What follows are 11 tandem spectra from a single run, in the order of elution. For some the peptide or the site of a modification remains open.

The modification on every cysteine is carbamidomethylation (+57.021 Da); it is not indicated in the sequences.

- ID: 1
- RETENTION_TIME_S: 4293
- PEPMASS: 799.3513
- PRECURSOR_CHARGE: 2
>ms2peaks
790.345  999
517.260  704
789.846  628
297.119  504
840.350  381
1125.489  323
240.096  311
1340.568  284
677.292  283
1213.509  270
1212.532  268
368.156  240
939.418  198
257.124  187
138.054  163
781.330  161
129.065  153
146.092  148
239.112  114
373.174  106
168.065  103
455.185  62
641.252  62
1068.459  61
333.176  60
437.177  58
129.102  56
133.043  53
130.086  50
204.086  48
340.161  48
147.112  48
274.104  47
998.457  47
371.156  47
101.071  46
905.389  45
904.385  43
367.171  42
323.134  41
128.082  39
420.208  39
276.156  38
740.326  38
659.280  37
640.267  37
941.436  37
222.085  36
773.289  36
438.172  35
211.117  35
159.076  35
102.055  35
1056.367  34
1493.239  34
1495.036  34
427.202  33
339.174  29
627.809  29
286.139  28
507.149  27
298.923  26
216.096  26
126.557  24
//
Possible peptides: {"QQGASGEVYCPSGEK selected as M+1": "90%"}
Cleavages seen: 12 of 14
Residues whose order the peaks leave open: G3-A4
Fragment matches: {"101.071": "a1", "102.055": "immonium E", "129.065": "internal-GA", "129.102": "y1-18", "130.086": "y1-17", "133.043": "immonium C(cam)", "147.112": "y1", "159.076": "internal-AS", "216.096": "internal-GAS", "239.112": "b2-18", "240.096": "b2-17", "257.124": "b2", "274.104": "internal-SGE", "276.156": "y2", "286.139": "internal-GEV", "297.119": "b3-17", "333.176": "y3", "367.171": "b4-18", "368.156": "b4-17", "371.156": "internal-PSGE", "420.208": "y4", "455.185": "b5-17", "517.260": "y5", "640.267": "b7-18", "641.252": "b7-17", "659.280": "y6-18", "677.292": "y6", "740.326": "b8-17", "789.846": "prec-18^2", "790.345": "prec-17^2", "840.350": "y7", "939.418": "y8", "1068.459": "y9", "1125.489": "y10", "1212.532": "y11", "1340.568": "y13"}

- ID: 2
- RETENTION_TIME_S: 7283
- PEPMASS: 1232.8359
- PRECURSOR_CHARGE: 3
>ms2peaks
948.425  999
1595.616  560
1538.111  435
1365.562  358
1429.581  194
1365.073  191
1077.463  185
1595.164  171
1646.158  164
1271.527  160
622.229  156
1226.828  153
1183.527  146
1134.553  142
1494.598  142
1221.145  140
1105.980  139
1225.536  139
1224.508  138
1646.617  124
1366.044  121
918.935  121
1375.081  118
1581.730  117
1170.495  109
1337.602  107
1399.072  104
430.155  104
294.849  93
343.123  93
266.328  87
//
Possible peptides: {"SSSGSTDSEESTDSEEEDGAKQ[+0.9840]DLFEPSSANTEDK": "50%", "SSSGSTDSEESTDSEEEDGAKQDLFEPSSANTEDK selected as M+1": "40%"}
Fragment matches under the best match: {"622.229": "b7", "948.425": "y9", "1077.463": "y10", "1105.980": "y20^2", "1170.495": "y21^2", "1224.508": "y11", "1226.828": "prec-18^3", "1271.527": "y23^2", "1337.602": "y12", "1365.562": "y25^2", "1366.044": "b26-18^2", "1494.598": "y27^2", "1538.111": "y28^2", "1595.616": "y29^2", "1646.158": "y30^2"}

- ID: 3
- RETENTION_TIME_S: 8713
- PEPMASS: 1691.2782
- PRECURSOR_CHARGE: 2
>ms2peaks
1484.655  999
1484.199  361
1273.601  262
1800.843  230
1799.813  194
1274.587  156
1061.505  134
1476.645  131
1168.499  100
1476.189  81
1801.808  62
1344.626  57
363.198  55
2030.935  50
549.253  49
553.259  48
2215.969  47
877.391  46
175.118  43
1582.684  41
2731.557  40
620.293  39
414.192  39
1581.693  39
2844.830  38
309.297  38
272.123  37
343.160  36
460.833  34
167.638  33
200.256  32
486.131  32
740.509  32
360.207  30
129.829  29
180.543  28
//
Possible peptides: {"AAEAAPPTQEAQGETEPTEQAPDALEQAADTSR selected as M+1": "80%", "AAEAAPPTQEAQ[+0.9840]GETEPTEQAPDALEQAADTSR": "5%", "AAEAAPPTQ[+0.9840]EAQGETEPTEQAPDALEQAADTSR": "5%"}
Fragment matches under the best match: {"175.118": "y1", "272.123": "b3", "343.160": "b4", "363.198": "y3", "414.192": "b5", "549.253": "y5", "553.259": "internal-PPTQE", "620.293": "y6", "877.391": "y8", "1061.505": "y10", "1273.601": "y12", "1344.626": "y13", "1484.199": "y28^2", "1581.693": "b16", "1582.684": "b16+i", "1799.813": "y17", "2215.969": "y21"}

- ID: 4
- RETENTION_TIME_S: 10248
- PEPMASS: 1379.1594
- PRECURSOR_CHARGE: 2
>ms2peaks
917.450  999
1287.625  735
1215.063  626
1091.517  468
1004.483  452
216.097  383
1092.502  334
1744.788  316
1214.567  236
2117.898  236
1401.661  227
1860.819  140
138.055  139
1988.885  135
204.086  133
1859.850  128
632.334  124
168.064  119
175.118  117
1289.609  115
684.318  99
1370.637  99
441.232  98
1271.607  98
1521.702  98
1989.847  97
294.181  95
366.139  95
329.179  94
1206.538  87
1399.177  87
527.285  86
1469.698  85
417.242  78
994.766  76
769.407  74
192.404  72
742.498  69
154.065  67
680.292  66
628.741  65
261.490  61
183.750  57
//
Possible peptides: {"SQLPTLEQ[+0.9840]DGGTQNPVSSPGMSQELR": "55%", "SQLPTLEQDGGTQNPVSSPGMSQELR selected as M+1": "25%", "SQLPTLEQDGGTQ[+0.9840]NPVSSPGMSQELR": "15%"}
Fragment matches under the best match: {"175.118": "y1", "216.097": "b2", "329.179": "b3", "417.242": "y3", "441.232": "internal-PTLE", "527.285": "b5", "632.334": "y5", "769.407": "b7", "917.450": "y8", "1004.483": "y9", "1091.517": "y10", "1206.538": "y23-17^2", "1215.063": "y23^2", "1271.607": "y24^2", "1287.625": "y12", "1370.637": "prec-17^2", "1401.661": "y13", "1859.850": "y18", "1988.885": "y19"}

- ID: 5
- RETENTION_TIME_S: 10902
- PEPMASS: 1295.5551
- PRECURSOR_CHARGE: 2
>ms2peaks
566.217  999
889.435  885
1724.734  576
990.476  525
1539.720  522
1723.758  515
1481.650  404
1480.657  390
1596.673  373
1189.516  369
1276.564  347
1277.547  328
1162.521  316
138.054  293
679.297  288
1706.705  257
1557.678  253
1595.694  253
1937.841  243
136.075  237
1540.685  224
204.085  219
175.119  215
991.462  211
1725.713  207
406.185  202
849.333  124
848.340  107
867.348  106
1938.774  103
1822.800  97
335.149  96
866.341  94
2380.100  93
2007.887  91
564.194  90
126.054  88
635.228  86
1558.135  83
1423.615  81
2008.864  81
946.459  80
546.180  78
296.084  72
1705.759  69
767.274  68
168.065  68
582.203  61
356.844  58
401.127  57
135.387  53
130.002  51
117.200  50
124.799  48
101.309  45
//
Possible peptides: {"EDSSYANVQDGFNGDTPLICACR selected as M+1": "85%"}
Cleavages seen: 15 of 22
Residues whose order the peaks leave open: E1-Y5, A6-N7, G14-D15, P17-L18
Fragment matches: {"136.075": "immonium Y", "175.119": "y1", "335.149": "y2", "401.127": "b4-18", "406.185": "y3", "564.194": "b5-18", "566.217": "y4", "582.203": "b5", "635.228": "b6-18", "679.297": "y5", "767.274": "b7", "848.340": "b8-18", "849.333": "b8-17", "866.341": "b8", "867.348": "b8+i", "889.435": "y7", "990.476": "y8", "1162.521": "y10", "1276.564": "y11", "1423.615": "y12", "1480.657": "y13", "1481.650": "y13+i", "1595.694": "y14", "1705.759": "y15-18", "1706.705": "y15-17", "1723.758": "y15", "1822.800": "y16", "2007.887": "y18"}

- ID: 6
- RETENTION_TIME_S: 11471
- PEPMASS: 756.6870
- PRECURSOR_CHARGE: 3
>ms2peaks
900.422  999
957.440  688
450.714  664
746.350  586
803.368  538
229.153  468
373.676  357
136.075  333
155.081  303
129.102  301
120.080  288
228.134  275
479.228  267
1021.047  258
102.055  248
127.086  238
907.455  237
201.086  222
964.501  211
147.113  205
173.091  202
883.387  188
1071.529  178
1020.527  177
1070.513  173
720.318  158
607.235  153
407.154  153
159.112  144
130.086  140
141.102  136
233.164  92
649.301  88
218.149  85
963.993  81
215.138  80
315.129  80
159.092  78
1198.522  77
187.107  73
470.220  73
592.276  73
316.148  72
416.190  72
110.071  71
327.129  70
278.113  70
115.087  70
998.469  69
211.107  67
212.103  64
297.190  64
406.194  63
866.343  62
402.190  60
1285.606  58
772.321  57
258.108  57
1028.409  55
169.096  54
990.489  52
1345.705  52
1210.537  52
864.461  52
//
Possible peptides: {"AENYELYSVELGPGPGGDMAAK": "99%"}
Error: -1.1 ppm
Cleavages seen: 14 of 21
Residues whose order the peaks leave open: A1-E2, Y4-E5, S8-E10, G17-A20
Fragment matches: {"102.055": "immonium E", "127.086": "internal-GP-28", "129.102": "y1-18", "130.086": "y1-17", "136.075": "immonium Y", "147.113": "y1", "155.081": "internal-GP", "159.112": "internal-SV-28", "169.096": "internal-SV-18", "173.091": "a2", "187.107": "internal-SV", "201.086": "b2", "212.103": "internal-GPG", "218.149": "y2", "278.113": "internal-NY", "315.129": "b3", "316.148": "y7-18^2", "327.129": "internal-PGGD", "373.676": "y8^2", "402.190": "y9^2", "406.194": "internal-YEL", "407.154": "internal-ENY", "450.714": "y10^2", "470.220": "y11-18^2", "479.228": "y11^2", "592.276": "y6", "607.235": "b5", "649.301": "y7", "720.318": "b6", "746.350": "y8", "803.368": "y9", "866.343": "b7-17", "883.387": "b7", "900.422": "y10", "957.440": "y11", "1070.513": "y12", "1198.522": "b10"}

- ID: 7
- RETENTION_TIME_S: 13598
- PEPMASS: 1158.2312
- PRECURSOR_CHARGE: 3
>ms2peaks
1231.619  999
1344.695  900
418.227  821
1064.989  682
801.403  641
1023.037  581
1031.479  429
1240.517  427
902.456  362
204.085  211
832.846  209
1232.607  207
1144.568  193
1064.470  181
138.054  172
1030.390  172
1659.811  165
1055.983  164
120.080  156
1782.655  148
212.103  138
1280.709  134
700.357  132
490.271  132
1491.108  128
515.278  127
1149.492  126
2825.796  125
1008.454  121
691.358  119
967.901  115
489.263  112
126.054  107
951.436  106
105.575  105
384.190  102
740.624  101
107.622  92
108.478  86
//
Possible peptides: {"EQFMENHNPINSATSISNIISIETPNTAPSSK selected as M+1": "90%"}
Cleavages seen: 10 of 31
Residues whose order the peaks leave open: E1-N8, P9-I10, N11-I19, P25-T27, P29-K32
Fragment matches: {"120.080": "immonium F", "212.103": "internal-NP", "418.227": "y4", "489.263": "y5", "801.403": "y8", "902.456": "y9", "1030.390": "b8", "1031.479": "y10", "1055.983": "b19-17^2", "1064.470": "b19^2", "1144.568": "y11", "1231.619": "y12", "1240.517": "b10", "1344.695": "y13"}

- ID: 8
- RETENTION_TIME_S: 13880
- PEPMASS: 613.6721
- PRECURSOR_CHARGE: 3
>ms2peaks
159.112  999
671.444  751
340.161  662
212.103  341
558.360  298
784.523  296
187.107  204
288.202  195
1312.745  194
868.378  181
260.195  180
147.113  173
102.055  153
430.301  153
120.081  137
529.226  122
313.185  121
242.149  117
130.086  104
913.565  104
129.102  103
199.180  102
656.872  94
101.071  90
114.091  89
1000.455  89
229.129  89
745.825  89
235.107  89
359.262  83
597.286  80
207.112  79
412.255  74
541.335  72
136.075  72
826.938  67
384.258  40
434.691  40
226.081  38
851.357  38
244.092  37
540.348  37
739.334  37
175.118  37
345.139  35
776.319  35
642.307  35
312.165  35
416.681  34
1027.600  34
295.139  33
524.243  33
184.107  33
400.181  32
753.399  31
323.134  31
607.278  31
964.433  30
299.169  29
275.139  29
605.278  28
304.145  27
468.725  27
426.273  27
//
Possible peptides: {"SVPNQPSTNEILQAVLK selected as M+1": "85%"}
Cleavages seen: 11 of 16
Residues whose order the peaks leave open: S1-V2, P3-Q5, P6-T8
Fragment matches: {"101.071": "immonium Q", "102.055": "immonium E", "129.102": "y1-18", "130.086": "y1-17", "147.113": "y1", "159.112": "a2", "184.107": "internal-PN-28", "187.107": "b2", "212.103": "internal-PN", "226.081": "internal-NE-18", "242.149": "internal-LQ", "244.092": "internal-NE", "260.195": "y2", "299.169": "internal-QAV", "313.185": "internal-LQA", "340.161": "internal-PNQ", "345.139": "internal-TNE", "359.262": "y3", "384.258": "y7-17^2", "400.181": "internal-PSTN", "412.255": "internal-LQAV", "430.301": "y4", "524.243": "internal-PNQPS", "529.226": "internal-PSTNE", "541.335": "y5-17", "558.360": "y5", "642.307": "internal-PSTNEI", "656.872": "y12^2", "671.444": "y6", "784.523": "y7", "913.565": "y8", "1027.600": "y9", "1312.745": "y12"}

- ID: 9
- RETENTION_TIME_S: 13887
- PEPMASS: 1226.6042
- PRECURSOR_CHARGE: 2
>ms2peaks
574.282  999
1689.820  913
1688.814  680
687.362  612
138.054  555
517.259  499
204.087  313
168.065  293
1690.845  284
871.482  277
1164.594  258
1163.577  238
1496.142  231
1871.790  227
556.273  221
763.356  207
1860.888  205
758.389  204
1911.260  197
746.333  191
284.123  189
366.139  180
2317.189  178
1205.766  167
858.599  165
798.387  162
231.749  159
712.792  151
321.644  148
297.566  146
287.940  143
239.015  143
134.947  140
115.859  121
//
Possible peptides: {"YLDSLGNPSAN[+0.9840]GLYDLALGPADSK": "80%", "YLDSLGNPSANGLYDLALGPADSK selected as M+1": "5%"}
Fragment matches under the best match: {"284.123": "internal-PAD", "517.259": "y5", "556.273": "y6-18", "574.282": "y6", "687.362": "y7", "746.333": "b7-17", "763.356": "b7", "871.482": "y9", "1689.820": "y17", "1860.888": "y19"}

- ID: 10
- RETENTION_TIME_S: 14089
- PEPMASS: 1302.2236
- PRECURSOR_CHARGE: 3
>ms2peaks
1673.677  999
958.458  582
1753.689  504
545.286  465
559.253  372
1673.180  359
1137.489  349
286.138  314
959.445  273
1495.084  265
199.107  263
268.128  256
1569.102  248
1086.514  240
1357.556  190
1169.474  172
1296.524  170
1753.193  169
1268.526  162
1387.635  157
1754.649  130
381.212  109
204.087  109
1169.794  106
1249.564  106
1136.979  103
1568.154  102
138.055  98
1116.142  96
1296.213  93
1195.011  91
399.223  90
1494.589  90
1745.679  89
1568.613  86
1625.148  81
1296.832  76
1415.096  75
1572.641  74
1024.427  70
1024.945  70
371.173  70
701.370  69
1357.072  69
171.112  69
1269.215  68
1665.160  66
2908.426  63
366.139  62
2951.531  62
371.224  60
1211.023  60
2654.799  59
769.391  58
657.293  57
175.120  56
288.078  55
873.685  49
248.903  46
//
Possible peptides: {"TPSICPLFCDYYNPEGQ[+0.9840]CEWHYQPCGVPCLR": "65%", "TPSICPLFCDYYNPEGQCEWHYQPCGVPCLR selected as M+1": "15%", "TPSICPLFCDYYN[+0.9840]PEGQCEWHYQPCGVPCLR": "5%"}
Fragment matches under the best match: {"171.112": "a2", "175.120": "y1", "199.107": "b2", "268.128": "b3-18", "286.138": "b3", "371.173": "internal-ICP", "371.224": "a4", "381.212": "b4-18", "399.223": "b4", "545.286": "y4", "559.253": "b5", "701.370": "y6", "769.391": "b7", "958.458": "y8", "1024.427": "y16^2", "1086.514": "y9", "1137.489": "y18^2", "1249.564": "y10", "1268.526": "y30^3", "1296.213": "prec-18^3", "1296.524": "prec-17^3", "1357.556": "y21^2", "1415.096": "y22^2", "1495.084": "y23^2", "1568.613": "y24^2", "1569.102": "y24^2+i", "1625.148": "y25^2", "1665.160": "y26-17^2", "1673.677": "y26^2", "1753.689": "y27^2"}

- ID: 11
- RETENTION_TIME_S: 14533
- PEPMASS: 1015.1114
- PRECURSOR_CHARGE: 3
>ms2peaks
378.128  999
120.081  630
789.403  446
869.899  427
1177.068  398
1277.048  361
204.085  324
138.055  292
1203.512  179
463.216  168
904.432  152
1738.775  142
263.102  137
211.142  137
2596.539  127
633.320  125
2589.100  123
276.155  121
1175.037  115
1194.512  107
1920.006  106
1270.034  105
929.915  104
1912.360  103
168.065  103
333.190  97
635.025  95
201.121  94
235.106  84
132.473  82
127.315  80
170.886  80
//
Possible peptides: {"FDDIFGSSFSSDPFNFNSQN[+0.9840]GVNKDEK": "90%"}
Error: -1.0 ppm
Cleavages seen: 10 of 26
Residues whose order the peaks leave open: F1-D2, S7-D12, P13-Q19, G21-V22, N23-D25, E26-K27
Fragment matches: {"120.081": "immonium F", "235.106": "a2", "263.102": "b2", "276.155": "y2", "378.128": "b3", "633.320": "y5", "789.403": "y7", "869.899": "y15^2", "904.432": "y8", "1175.037": "y21^2", "1194.512": "y22-18^2", "1203.512": "y22^2", "1277.048": "y23^2", "1738.775": "y15"}

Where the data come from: The analysed material came from Homo sapiens. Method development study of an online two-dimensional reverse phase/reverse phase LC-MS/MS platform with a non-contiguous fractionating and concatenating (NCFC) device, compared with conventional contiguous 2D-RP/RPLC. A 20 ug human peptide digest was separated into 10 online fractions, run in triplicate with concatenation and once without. Sample details: fraction: 02. The protein sample was treated with trypsin for digestion. How were the ions fragmented? By HCD.